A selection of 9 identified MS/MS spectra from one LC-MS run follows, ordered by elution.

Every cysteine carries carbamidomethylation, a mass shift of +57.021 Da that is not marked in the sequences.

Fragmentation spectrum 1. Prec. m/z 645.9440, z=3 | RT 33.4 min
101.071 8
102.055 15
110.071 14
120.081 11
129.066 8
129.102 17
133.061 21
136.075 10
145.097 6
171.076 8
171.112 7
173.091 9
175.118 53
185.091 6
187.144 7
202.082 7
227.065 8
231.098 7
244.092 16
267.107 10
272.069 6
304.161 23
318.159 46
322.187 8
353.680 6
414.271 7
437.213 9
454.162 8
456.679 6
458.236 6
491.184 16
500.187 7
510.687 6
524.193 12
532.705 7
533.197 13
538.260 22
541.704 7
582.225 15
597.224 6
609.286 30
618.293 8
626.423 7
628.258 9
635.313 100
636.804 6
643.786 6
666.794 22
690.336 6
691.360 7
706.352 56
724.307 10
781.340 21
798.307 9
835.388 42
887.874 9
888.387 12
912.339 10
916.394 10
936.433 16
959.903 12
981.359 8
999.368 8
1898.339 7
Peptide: SDHNQTDNSTEAPTFDR picked at isotope +1
Conf.: near certain, 99%
Competing matches: none found
What each peak is: 175.118 y(1) | 437.213 y(3) | 538.260 y(4) | 635.313 y(5) | 318.159 y(5)++ | 706.352 y(6) | 353.680 y(6)++ | 835.388 y(7) | 936.433 y(8) | 454.162 b(4) | 582.225 b(5) | 798.307 b(7) | 912.339 b(8) | 456.679 b(8)++ | 999.368 b(9) | 500.187 b(9)++ | 618.293 y(5)-NH3 | 981.359 b(9)-H2O | 491.184 b(9)-H2O++ | 541.704 b(10)-H2O++ | 202.082 int NS | 231.098 int TE | 101.071 immonium Q | 102.055 immonium E | 110.071 immonium H | 120.081 immonium F

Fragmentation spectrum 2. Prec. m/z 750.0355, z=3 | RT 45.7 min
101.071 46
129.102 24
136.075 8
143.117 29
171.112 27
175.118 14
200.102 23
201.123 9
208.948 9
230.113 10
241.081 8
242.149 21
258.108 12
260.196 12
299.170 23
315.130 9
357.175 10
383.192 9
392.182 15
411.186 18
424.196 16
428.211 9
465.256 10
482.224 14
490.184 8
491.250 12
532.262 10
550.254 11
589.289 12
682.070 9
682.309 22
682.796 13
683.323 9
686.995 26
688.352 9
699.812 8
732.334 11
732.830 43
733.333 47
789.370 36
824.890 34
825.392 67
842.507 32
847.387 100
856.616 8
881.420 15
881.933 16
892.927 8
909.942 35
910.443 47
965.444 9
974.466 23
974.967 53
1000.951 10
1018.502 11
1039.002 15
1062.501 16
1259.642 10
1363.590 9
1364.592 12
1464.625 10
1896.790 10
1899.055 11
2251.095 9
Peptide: VAQEGLALTGEDSKPAEGGSSSR picked at isotope +2
Conf.: near certain, 99%
Competing matches: none found
What each peak is: 175.118 y(1) | 550.254 y(6) | 847.387 y(9) | 424.196 y(9)++ | 1062.501 y(11) | 1363.590 y(14) | 682.309 y(14)++ | 732.830 y(15)++ | 789.370 y(16)++ | 824.890 y(17)++ | 881.420 y(18)++ | 909.942 y(19)++ | 974.466 y(20)++ | 171.112 b(2) | 299.170 b(3) | 428.211 b(4) | 732.334 y(8)-H2O | 411.186 b(4)-NH3 | 143.117 a(2) | 200.102 int AQ | 230.113 int QE-CO | 242.149 int GLA | 258.108 int QE | 315.130 int QEG | 101.071 immonium Q | 733.333 y(15)++ 13C | 825.392 y(17)++ 13C | 910.443 y(19)++ 13C | 974.967 y(20)++ 13C | 1364.592 y(14) 13C

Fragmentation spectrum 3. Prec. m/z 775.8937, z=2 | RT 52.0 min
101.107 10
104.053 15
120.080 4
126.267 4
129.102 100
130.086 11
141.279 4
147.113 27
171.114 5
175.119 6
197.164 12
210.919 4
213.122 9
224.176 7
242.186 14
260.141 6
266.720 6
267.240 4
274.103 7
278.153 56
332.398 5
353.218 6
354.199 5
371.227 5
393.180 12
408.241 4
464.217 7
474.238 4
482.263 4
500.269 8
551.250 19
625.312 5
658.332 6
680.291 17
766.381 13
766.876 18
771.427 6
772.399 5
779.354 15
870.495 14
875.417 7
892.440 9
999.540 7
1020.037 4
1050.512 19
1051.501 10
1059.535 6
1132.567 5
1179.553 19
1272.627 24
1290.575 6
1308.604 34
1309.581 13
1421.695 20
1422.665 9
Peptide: KLEEGTLVESADMK picked at isotope +1
Conf.: near certain, 99%
Competing matches: none found
What each peak is: 147.113 y(1) | 278.153 y(2) | 393.180 y(3) | 464.217 y(4) | 551.250 y(5) | 680.291 y(6) | 779.354 y(7) | 892.440 y(8) | 1050.512 y(10) | 1179.553 y(11) | 1308.604 y(12) | 1421.695 y(13) | 242.186 b(2) | 371.227 b(3) | 500.269 b(4) | 658.332 b(6) | 771.427 b(7) | 870.495 b(8) | 999.540 b(9) | 1272.627 b(12) | 129.102 y(1)-H2O | 130.086 y(1)-NH3 | 260.141 y(2)-H2O | 875.417 y(8)-NH3 | 1290.575 y(12)-H2O | 224.176 b(2)-H2O | 353.218 b(3)-H2O | 354.199 b(3)-NH3 | 482.263 b(4)-H2O | 101.107 a(1) | 766.381 precursor-H2O++ | 766.876 precursor-NH3++ | 274.103 int SAD | 104.053 immonium M

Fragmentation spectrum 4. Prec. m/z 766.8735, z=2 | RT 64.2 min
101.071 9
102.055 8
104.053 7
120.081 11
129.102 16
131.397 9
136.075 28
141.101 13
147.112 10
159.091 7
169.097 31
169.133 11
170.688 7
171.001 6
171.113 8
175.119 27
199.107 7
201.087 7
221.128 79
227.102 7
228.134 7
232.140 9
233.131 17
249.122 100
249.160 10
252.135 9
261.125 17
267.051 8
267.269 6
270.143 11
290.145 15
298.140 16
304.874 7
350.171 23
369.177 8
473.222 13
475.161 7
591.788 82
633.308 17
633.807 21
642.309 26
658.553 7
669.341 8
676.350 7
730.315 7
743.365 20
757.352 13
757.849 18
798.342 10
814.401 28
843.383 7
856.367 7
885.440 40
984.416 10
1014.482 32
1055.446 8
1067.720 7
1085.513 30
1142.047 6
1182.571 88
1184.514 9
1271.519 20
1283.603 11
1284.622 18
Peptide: TFTPAEAANRPEDL picked at isotope +1
Conf.: near certain, 99%
Competing matches: none found
What each peak is: 473.222 y(4) | 743.365 y(6) | 814.401 y(7) | 885.440 y(8) | 1014.482 y(9) | 1085.513 y(10) | 1182.571 y(11) | 591.788 y(11)++ | 1283.603 y(12) | 642.309 y(12)++ | 249.122 b(2) | 350.171 b(3) | 633.308 y(12)-H2O++ | 221.128 a(2) | 757.849 precursor-NH3++ | 141.101 int PA-CO | 169.097 int PA | 171.113 int TP-CO | 199.107 int TP | 201.087 int AE | 227.102 int PE | 252.135 int TPA-H2O | 270.143 int TPA | 298.140 int PAE | 369.177 int PAEA | 102.055 immonium E | 120.081 immonium F | 633.807 y(12)-H2O++ 13C

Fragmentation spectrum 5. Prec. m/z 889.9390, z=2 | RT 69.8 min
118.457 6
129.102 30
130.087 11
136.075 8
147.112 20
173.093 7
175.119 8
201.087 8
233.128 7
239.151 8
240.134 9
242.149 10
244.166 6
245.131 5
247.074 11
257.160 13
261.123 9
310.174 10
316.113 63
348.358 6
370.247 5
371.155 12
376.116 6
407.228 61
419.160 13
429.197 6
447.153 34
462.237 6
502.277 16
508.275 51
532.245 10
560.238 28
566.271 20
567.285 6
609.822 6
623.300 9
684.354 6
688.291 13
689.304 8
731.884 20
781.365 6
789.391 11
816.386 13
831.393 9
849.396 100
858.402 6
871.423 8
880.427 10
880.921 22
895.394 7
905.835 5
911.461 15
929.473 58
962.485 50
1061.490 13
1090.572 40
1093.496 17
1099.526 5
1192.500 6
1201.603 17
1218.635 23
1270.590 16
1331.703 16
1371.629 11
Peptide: AEDMLQKLPEDTPYK picked at isotope +1
Conf.: near certain, 99%
Competing matches: none found
What each peak is: 147.112 y(1) | 310.174 y(2) | 407.228 y(3) | 508.275 y(4) | 623.300 y(5) | 849.396 y(7) | 962.485 y(8) | 1090.572 y(9) | 1218.635 y(10) | 609.822 y(10)++ | 1331.703 y(11) | 731.884 y(12)++ | 789.391 y(13)++ | 201.087 b(2) | 316.113 b(3) | 447.153 b(4) | 560.238 b(5) | 688.291 b(6) | 816.386 b(7) | 929.473 b(8) | 1270.590 b(11) | 1371.629 b(12) | 129.102 y(1)-H2O | 130.087 y(1)-NH3 | 831.393 y(7)-H2O | 1201.603 y(10)-NH3 | 911.461 b(8)-H2O | 173.093 a(2) | 419.160 a(4) | 532.245 a(5) | 880.427 precursor-H2O++ | 880.921 precursor-NH3++ | 233.128 int PY-CO | 242.149 int LQ | 245.131 int ML | 247.074 int DM | 257.160 int QK | 261.123 int PY | 370.247 int LQK | 376.116 int EDM | 136.075 immonium Y

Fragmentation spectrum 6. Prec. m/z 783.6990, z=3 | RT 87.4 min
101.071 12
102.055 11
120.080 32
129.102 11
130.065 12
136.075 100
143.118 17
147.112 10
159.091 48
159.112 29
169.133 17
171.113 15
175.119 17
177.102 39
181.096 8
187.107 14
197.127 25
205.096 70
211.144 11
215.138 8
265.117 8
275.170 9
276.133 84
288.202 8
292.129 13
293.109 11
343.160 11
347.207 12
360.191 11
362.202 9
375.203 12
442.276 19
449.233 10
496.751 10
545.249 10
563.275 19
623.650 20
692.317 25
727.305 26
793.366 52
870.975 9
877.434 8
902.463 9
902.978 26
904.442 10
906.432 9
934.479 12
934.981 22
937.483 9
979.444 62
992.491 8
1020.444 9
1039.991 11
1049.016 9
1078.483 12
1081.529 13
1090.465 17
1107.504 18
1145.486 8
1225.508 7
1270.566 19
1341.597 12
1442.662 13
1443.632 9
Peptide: GFAVGDPVYTAYQWTENSSGAK picked at isotope +1
Conf.: near certain, 99%
Competing matches: none found
What each peak is: 147.112 y(1) | 275.170 y(3) | 362.202 y(4) | 449.233 y(5) | 563.275 y(6) | 692.317 y(7) | 793.366 y(8) | 979.444 y(9) | 1107.504 y(10) | 1270.566 y(11) | 1341.597 y(12) | 1442.662 y(13) | 205.096 b(2) | 276.133 b(3) | 375.203 b(4) | 906.432 b(9) | 129.102 y(1)-H2O | 545.249 y(10)-H2O++ | 177.102 a(2) | 347.207 a(4) | 143.118 int AV-CO | 169.133 int PV-CO | 171.113 int AV | 197.127 int PV | 265.117 int YT | 292.129 int YQ | 343.160 int AVGD | 360.191 int PVY | 101.071 immonium Q | 102.055 immonium E | 120.080 immonium F | 136.075 immonium Y | 159.091 immonium W

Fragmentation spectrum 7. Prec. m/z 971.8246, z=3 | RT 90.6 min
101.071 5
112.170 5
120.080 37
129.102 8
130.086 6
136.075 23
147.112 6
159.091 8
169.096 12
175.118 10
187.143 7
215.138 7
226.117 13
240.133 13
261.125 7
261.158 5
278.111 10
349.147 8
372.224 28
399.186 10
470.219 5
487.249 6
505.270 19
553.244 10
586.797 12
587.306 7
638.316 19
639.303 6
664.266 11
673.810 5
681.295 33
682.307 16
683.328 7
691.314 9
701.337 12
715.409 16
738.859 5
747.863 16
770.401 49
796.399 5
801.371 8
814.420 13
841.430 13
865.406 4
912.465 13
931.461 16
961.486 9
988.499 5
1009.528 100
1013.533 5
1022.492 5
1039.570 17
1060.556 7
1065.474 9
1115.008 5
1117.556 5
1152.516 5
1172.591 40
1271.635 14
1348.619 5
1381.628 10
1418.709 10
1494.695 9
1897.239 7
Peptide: YNAGFQPSSLSTQLFVYPAAPSVDPQK picked at isotope +1
Conf.: near certain, 99%
Competing matches: none found
What each peak is: 147.112 y(1) | 372.224 y(3) | 487.249 y(4) | 770.401 y(7) | 841.430 y(8) | 912.465 y(9) | 1009.528 y(10) | 505.270 y(10)++ | 1172.591 y(11) | 586.797 y(11)++ | 1271.635 y(12) | 1418.709 y(13) | 278.111 b(2) | 349.147 b(3) | 553.244 b(5) | 681.295 b(6) | 1065.474 b(10) | 1152.516 b(11) | 1381.628 b(13) | 1494.695 b(14) | 129.102 y(1)-H2O | 130.086 y(1)-NH3 | 470.219 y(4)-NH3 | 664.266 b(6)-NH3 | 169.096 int PA | 226.117 int QP | 240.133 int PAA | 261.158 int LF | 399.186 int PSVD | 101.071 immonium Q | 120.080 immonium F | 136.075 immonium Y

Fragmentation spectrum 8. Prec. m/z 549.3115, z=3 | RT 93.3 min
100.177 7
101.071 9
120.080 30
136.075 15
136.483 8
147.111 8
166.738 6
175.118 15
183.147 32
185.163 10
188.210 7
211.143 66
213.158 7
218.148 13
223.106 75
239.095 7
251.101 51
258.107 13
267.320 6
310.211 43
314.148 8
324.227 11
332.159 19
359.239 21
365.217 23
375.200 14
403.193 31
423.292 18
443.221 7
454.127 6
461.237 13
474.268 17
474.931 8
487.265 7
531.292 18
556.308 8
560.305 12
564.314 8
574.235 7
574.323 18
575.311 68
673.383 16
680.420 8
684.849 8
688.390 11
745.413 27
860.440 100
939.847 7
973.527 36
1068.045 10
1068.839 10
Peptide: SYLPLVIN(+0.98)GITDAIR
Conf.: very likely, 90%
Competing matches: none found
What each peak is: 175.118 y(1) | 359.239 y(3) | 474.268 y(4) | 575.311 y(5) | 688.390 y(6) | 745.413 y(7) | 860.440 y(8) | 973.527 y(9) | 487.265 y(9)++ | 251.101 b(2) | 461.237 b(4) | 574.323 b(5) | 673.383 b(6) | 443.221 b(4)-H2O | 556.308 b(5)-H2O | 223.106 a(2) | 183.147 int LP-CO | 185.163 int LV-CO | 211.143 int LP | 213.158 int LV | 310.211 int PLV | 324.227 int LPL | 423.292 int LPLV | 136.075 immonium Y

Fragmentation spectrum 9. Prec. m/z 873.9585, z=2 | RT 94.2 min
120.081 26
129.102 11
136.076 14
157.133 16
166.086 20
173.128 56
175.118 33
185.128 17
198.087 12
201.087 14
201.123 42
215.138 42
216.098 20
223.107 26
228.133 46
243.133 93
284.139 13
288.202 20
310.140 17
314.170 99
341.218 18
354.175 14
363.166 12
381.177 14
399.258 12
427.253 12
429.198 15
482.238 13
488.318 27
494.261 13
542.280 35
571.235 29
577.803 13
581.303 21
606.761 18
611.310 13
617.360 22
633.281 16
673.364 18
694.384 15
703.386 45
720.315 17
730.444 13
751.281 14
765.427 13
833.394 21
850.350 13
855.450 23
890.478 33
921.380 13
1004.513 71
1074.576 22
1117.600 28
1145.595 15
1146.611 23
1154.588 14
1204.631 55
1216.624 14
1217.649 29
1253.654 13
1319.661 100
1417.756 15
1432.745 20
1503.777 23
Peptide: IEAIDSLNCLESIIR picked at isotope +1
Conf.: near certain, 99%
Competing matches: none found
What each peak is: 175.118 y(1) | 288.202 y(2) | 488.318 y(4) | 617.360 y(5) | 730.444 y(6) | 890.478 y(7) | 1004.513 y(8) | 1117.600 y(9) | 1204.631 y(10) | 1319.661 y(11) | 1432.745 y(12) | 1503.777 y(13) | 243.133 b(2) | 314.170 b(3) | 427.253 b(4) | 542.280 b(5) | 215.138 a(2) | 399.258 a(4) | 157.133 int AI-CO | 173.128 int SL-CO | 185.128 int AI | 201.087 int EA | 201.123 int SL | 228.133 int LN | 429.198 int EAID

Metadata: The sample derives from Marchantia polymorpha. Peptides were produced with trypsin as the protease. The instrument was Q Exactive Plus, and the fragmentation method was HCD.